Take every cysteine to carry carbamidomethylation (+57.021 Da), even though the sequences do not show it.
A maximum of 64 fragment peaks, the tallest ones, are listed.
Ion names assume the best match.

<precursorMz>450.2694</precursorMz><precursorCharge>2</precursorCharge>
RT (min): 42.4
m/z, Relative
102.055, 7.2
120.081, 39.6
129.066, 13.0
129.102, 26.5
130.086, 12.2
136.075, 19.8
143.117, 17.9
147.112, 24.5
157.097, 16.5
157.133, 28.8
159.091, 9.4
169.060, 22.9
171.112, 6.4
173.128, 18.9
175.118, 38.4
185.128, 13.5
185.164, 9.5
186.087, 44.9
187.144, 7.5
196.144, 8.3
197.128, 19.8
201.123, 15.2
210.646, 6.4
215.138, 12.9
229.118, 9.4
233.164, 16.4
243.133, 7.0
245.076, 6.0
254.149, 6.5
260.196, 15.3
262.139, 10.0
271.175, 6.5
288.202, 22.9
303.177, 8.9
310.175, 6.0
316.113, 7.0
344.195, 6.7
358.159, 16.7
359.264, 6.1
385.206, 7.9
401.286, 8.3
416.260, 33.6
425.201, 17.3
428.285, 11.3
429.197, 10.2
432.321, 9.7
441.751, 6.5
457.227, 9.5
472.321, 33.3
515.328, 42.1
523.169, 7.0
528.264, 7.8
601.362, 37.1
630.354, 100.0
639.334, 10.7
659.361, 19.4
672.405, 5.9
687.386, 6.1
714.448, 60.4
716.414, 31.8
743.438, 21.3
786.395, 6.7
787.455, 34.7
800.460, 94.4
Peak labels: y1 175.118 | y2 303.177 | y3 416.260 | y4 515.328 | y5 630.354 | y6 743.438 | y7 800.460 | b2 157.097 | b4 385.206 | a2 129.102 | parent-NH3++ 441.751
Best hit: VGIDVLQR (confidence 99%)
Chemical formula: C39H70N12O12 | Theoretical neutral mass: 898.5236 Da | Precursor mass error: +0.7 ppm | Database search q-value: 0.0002 | Observed mass: 898.524 Da | Order not shown by the fragments: none

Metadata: The sample was sourced from Actinia fragacea. Experimental condition: material: nematocysts; extract: SDT buffer protein extract, trypsin digest. The protease here was trypsin. Run on Q Exactive HF.